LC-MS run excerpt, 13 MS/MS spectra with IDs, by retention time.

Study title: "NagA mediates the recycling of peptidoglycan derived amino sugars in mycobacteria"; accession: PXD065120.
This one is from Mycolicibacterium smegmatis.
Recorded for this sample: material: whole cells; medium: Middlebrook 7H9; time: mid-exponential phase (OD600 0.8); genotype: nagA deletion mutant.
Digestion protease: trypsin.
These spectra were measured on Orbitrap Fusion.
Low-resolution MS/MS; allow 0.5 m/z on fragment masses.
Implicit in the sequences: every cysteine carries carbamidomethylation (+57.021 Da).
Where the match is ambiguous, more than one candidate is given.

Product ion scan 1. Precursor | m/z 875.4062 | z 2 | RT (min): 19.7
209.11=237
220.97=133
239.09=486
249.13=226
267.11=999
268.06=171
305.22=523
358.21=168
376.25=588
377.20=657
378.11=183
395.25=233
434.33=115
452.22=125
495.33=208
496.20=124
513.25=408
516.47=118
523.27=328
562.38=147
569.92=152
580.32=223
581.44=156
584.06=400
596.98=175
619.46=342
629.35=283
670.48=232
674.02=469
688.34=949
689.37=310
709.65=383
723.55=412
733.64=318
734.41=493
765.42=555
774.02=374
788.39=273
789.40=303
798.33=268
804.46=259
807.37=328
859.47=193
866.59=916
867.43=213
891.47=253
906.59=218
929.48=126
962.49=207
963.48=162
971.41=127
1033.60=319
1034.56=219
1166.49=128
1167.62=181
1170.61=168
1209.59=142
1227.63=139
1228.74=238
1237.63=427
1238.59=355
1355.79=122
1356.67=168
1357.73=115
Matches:
- HEQGAGHAASGYAHATGK | 99%
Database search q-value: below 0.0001
Marked peaks: 267.11: b2, 866.59: p-H2O(2+), 377.20: b3-H2O, 376.25: y4, 305.22: y3, 239.09: a2, 1237.63: b13, 723.55: b15(2+), 513.25: y5, 774.02: b16(2+), 1238.59: b13 isotope, 619.46: b13(2+), 523.27: b5, 807.37: y17(2+), 1033.60: y11, 788.39: b8, 804.46: y8, 891.47: y9, 395.25: b3, 249.13: b2-H2O, 580.32: b6, 1034.56: y11 isotope, 495.33: y5-H2O or a5, 962.49: y10, 859.47: b9, 1356.67: b14-H2O, 1170.61: y12, 358.21: y4-H2O, 963.48: y10 isotope, 562.38: b6-H2O, 1209.59: y13-H2O or a13, 1227.63: y13, 1166.49: b12, 929.48: b10-NH3, 452.22: b4, 1355.79: y15, 1357.73: b14-H2O isotope, 434.33: b4-H2O

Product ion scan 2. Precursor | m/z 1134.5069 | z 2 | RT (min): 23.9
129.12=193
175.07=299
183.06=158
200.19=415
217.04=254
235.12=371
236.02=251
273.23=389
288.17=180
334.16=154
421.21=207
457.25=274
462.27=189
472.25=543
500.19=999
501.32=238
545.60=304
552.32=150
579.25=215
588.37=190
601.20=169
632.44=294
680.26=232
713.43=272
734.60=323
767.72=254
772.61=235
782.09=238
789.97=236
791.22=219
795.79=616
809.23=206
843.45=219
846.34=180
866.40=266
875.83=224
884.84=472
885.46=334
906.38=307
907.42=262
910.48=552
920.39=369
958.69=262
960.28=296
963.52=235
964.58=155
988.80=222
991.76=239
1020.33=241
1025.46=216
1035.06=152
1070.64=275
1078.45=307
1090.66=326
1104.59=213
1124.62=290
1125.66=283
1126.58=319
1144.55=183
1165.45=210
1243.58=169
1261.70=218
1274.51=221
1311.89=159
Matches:
- AQYHPHADSHVDTEENVYR | 99%
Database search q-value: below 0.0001
Marked peaks: 500.19: b4, 910.48: y7, 472.25: a4, 884.84: y15(2+), 200.19: b2, 920.39: b8, 734.60: b6, 175.07: y1, 1124.62: y9, 501.32: b4 isotope, 680.26: y5, 1261.70: y10, 1025.46: y8, 579.25: b5-H2O, 809.23: y6, 1144.55: b10, 1243.58: b11, 183.06: b2-NH3, 1035.06: y17(2+)

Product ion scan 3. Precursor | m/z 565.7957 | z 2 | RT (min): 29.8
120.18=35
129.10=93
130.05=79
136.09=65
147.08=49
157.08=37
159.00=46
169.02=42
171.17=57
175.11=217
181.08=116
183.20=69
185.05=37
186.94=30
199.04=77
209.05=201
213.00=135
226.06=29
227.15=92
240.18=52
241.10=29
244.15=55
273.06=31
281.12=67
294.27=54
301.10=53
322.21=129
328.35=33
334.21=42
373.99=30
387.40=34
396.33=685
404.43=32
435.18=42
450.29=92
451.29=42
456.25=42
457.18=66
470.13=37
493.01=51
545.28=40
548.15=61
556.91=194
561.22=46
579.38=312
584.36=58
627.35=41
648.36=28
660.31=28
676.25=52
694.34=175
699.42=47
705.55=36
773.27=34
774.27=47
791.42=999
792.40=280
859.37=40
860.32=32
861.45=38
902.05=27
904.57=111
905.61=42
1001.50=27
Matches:
- EPIPDEKFR | 99%
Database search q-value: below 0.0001
Marked peaks: 791.42: y6, 396.33: y6(2+), 579.38: y4, 175.11: y1, 209.05: b2-H2O, 556.91: p-H2O(2+), 694.34: y5, 322.21: y2 or b3-H2O, 904.57: y7, 450.29: y3, 227.15: b2, 199.04: a2, 905.61: y7 isotope, 157.08: y1-H2O, 120.18: imm F, 1001.50: y8

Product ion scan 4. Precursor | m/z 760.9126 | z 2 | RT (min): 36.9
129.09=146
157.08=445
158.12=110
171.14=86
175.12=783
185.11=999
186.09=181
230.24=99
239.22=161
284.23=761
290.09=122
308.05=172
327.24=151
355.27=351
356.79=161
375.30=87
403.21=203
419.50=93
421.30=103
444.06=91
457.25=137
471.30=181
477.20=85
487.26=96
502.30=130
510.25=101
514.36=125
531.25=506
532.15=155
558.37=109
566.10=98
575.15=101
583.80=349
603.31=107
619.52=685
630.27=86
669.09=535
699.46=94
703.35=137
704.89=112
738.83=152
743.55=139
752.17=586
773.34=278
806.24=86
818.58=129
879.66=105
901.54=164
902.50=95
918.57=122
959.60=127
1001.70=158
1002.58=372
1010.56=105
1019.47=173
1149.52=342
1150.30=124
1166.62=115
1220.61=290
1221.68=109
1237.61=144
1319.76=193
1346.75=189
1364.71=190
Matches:
- ALVAFTQSGDTVRR | 99%
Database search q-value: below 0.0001
Marked peaks: 185.11: b2, 175.12: y1, 284.23: b3, 619.52: y11(2+), 752.17: p-H2O(2+), 669.09: y12(2+), 531.25: y4, 157.08: a2 or y1-H2O, 355.27: b4, 583.80: y10(2+), 1220.61: y11-NH3, 1346.75: b13, 1019.47: y9, 532.15: y4 isotope, 327.24: a4, 1237.61: y11, 703.35: y6, 502.30: b5, 818.58: b8, 514.36: y4-NH3, 918.57: y8, 1166.62: y10, 1221.68: y11-NH3 isotope, 603.31: b6, 510.25: y9(2+)

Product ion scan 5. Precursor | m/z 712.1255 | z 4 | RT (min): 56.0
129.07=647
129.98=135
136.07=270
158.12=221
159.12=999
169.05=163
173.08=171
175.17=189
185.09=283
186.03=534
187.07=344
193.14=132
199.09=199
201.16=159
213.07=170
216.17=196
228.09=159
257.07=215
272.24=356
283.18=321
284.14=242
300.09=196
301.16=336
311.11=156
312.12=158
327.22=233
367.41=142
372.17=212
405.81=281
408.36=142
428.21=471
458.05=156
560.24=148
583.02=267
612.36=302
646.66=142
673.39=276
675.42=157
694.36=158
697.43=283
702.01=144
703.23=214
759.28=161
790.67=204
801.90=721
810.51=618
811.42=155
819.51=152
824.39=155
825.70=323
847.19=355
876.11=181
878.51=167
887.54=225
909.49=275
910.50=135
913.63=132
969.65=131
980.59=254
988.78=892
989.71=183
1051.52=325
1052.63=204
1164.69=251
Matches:
- SVNAAPDSKPSVIGETQLAAVHIEQQR | 99%
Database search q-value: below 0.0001
Marked peaks: 159.12: a2, 988.78: y18(2+), 801.90: y22(3+), 810.51: y6, 847.19: y15(2+), 301.16: b3, 1051.52: y9, 825.70: y23(3+), 283.18: b3-H2O, 697.43: y12(2+), 405.81: y6(2+), 673.39: y5, 909.49: y7, 583.02: y10(2+), 980.59: y8, 1164.69: y10, 887.54: y16-H2O(2+) or y25(3+), 158.12: y1-NH3, 372.17: b4, 790.67: y14(2+), 216.17: y3(2+), 175.17: y1, 169.05: b2-H2O, 811.42: y6 isotope, 560.24: y4, 910.50: y7 isotope

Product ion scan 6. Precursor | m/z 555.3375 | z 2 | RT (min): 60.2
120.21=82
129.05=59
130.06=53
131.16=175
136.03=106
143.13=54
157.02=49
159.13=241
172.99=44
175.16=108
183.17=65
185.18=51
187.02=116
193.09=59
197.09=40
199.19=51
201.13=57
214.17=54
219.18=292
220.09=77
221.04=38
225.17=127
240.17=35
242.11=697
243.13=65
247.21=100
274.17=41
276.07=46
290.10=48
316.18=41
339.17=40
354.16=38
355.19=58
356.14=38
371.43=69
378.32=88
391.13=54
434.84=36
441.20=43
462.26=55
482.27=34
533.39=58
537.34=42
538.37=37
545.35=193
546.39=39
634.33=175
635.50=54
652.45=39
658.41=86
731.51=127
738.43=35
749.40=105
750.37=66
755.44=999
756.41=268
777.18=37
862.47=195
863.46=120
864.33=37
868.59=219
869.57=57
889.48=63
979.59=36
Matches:
- LQIPISSPVR | 99%
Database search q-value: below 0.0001
Marked peaks: 755.44: y7, 242.11: b2, 756.41: y7 isotope, 868.59: y8, 545.35: y5, 634.33: b6-H2O, 225.17: b2-NH3, 175.16: y1, 378.32: y7(2+), 658.41: y6, 355.19: b3, 869.57: y8 isotope, 214.17: a2, 441.20: y4-NH3, 274.17: y2, 652.45: b6, 354.16: y3-NH3, 434.84: y8(2+), 979.59: y9-NH3, 738.43: y7-NH3

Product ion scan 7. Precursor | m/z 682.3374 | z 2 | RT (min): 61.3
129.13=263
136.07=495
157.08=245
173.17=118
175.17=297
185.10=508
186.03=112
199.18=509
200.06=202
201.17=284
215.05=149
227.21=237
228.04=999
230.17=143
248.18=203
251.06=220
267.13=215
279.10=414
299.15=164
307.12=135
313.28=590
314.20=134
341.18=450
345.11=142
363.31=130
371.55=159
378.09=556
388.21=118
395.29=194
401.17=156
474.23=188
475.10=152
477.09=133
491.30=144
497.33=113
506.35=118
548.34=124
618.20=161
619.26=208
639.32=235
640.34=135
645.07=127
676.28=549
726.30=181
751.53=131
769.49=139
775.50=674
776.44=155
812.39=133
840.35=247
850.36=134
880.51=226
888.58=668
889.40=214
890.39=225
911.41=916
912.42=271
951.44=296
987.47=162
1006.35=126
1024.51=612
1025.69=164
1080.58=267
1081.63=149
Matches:
- IAVEAFNMSPER | 90%
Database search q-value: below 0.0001
Marked peaks: 185.10: b2, 175.17: y1, 951.44: y8, 1080.58: y9, 157.08: a2 or y1-H2O, 880.51: y7, 619.26: y5, 395.29: b4-H2O, 401.17: y3, 1081.63: y9 isotope

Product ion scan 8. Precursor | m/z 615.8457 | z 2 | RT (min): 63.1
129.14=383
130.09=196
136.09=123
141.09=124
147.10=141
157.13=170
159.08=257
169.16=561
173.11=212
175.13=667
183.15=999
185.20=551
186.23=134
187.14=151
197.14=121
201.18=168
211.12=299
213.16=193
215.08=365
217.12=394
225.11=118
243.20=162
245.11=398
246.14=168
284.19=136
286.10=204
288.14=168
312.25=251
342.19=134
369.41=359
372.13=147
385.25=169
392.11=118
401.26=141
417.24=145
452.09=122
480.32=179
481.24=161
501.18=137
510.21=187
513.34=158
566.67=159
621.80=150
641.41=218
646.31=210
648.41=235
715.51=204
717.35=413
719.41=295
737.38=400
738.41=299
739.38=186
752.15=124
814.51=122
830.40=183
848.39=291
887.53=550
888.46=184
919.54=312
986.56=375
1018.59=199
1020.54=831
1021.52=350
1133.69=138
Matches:
- TALPEFGGGLLR | 90%
- PITAEAFGVVAR | 5%
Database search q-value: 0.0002
Marked peaks, assuming the first: 175.13: y1, 719.41: y7, 848.39: y8, 641.41: b6-H2O, 173.11: b2, 286.10: b3, 830.40: b9, 157.13: y1-H2O, 288.14: y2, 401.26: y3

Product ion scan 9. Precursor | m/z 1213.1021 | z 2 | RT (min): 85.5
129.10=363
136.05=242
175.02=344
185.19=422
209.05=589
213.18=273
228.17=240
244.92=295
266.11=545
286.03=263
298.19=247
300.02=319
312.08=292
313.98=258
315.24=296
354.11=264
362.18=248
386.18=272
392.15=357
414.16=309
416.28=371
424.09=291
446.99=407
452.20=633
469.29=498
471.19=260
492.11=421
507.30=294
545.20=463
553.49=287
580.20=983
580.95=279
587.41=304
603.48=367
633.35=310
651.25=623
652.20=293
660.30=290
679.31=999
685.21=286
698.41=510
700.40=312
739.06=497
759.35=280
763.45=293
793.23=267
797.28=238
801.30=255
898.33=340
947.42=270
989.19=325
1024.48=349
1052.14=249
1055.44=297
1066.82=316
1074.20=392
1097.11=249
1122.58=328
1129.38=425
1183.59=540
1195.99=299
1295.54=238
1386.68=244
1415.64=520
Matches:
- AHGWQVPAYTMPEGAEDVVVLR | 90%
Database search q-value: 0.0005
Marked peaks: 679.31: b6, 580.20: b5, 452.20: b4, 651.25: a6, 209.05: b2, 266.11: b3, 1183.59: y11, 1415.64: y13, 175.02: y1, 700.40: y6, 763.45: b14(2+), 424.09: a4, 759.35: b7-NH3, 136.05: imm Y

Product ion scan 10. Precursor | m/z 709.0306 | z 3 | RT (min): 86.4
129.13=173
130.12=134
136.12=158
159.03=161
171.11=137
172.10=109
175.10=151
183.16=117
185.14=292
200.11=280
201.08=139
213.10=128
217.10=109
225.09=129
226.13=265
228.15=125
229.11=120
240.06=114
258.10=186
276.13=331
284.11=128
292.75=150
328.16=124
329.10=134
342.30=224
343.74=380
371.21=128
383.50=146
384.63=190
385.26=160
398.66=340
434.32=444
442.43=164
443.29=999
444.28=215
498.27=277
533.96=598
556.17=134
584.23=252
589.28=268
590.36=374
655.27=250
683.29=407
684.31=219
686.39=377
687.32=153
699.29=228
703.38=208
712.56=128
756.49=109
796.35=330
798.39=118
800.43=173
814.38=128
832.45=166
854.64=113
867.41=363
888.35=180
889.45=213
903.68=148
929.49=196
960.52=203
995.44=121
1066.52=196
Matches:
- LVTEQQVLDAVENPPTDTR | 99%
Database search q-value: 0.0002
Marked peaks: 443.29: b4, 343.74: y6(2+), 686.39: y6, 276.13: y2, 185.14: a2, 589.28: y5, 699.29: b6, 444.28: b4 isotope, 703.38: p-H2O(3+), 929.49: y8, 258.10: y2-H2O, 800.43: y7, 687.32: y6 isotope, 175.10: y1, 213.10: b2, 798.39: b7

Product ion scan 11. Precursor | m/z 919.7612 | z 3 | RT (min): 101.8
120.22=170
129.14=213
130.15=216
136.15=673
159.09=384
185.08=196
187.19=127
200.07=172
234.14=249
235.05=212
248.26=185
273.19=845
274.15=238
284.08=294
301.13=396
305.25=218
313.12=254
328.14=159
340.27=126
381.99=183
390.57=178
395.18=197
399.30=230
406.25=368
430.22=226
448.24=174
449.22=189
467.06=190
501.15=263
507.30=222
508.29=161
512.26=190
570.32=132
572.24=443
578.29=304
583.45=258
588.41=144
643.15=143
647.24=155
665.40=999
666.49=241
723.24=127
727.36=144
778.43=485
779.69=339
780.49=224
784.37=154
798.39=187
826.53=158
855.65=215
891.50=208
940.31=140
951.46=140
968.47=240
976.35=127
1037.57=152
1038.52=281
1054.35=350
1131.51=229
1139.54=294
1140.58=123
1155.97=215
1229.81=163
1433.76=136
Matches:
- NWFGFGVAGNFAGHLEQAGEASDFTK | 90%
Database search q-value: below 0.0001
Marked peaks: 273.19: a2, 301.13: b2, 159.09: imm W, 284.08: b2-NH3, 399.30: y7(2+), 430.22: b3-H2O, 130.15: y1-NH3, 1155.97: y23(2+), 129.14: y1-H2O, 395.18: y3, 248.26: y2, 448.24: b3, 120.22: imm F, 940.31: y18(2+), 570.32: y16(3+)

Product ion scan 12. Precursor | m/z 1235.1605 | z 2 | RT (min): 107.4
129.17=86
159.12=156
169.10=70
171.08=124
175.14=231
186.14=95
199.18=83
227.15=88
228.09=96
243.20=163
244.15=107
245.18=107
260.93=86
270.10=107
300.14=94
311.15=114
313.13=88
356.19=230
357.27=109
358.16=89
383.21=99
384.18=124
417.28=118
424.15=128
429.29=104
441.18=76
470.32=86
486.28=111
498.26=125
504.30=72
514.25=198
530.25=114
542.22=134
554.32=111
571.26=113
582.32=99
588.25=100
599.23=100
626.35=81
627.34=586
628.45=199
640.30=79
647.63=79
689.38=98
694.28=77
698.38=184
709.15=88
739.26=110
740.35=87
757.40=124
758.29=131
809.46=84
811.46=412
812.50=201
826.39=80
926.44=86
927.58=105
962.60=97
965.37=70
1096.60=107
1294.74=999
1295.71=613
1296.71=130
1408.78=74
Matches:
- LGGQWGSAFGTLPTGLDLAPIIER | 99%
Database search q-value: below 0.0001
Marked peaks: 1294.74: y12, 1295.71: y12 isotope, 627.34: y5, 811.46: y7, 175.14: y1, 356.19: b4, 812.50: y7 isotope, 628.45: y5 isotope, 514.25: a5, 698.38: y6, 159.12: imm W, 542.22: b5, 757.40: b8, 171.08: b2, 417.28: y3, 530.25: y4, 571.26: a6, 739.26: b8-H2O, 1096.60: y10, 599.23: b6, 582.32: b6-NH3, 228.09: b3, 926.44: y8

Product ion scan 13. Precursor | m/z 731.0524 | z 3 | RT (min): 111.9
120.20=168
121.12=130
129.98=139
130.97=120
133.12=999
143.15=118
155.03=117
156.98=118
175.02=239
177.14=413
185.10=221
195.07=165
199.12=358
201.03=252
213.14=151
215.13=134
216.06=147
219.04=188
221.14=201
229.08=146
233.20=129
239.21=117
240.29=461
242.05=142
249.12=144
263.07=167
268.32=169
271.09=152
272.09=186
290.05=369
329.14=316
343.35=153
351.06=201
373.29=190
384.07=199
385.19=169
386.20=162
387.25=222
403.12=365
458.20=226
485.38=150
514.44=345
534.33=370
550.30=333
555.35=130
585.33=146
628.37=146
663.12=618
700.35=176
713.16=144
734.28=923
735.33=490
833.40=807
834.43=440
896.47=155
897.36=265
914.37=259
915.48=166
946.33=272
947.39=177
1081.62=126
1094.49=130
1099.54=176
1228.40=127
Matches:
- LNTQQSLELAFLVAEMLRD | 98%
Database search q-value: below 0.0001
Marked peaks: 734.28: y6, 833.40: y7, 663.12: y5, 735.33: y6 isotope, 834.43: y7 isotope, 534.33: y4, 290.05: y2, 403.12: y3, 514.44: b9(2+), 329.14: b3, 946.33: y8, 897.36: b8-NH3, 914.37: b8, 272.09: y2-H2O, 947.39: y8 isotope, 915.48: b8 isotope, 585.33: b5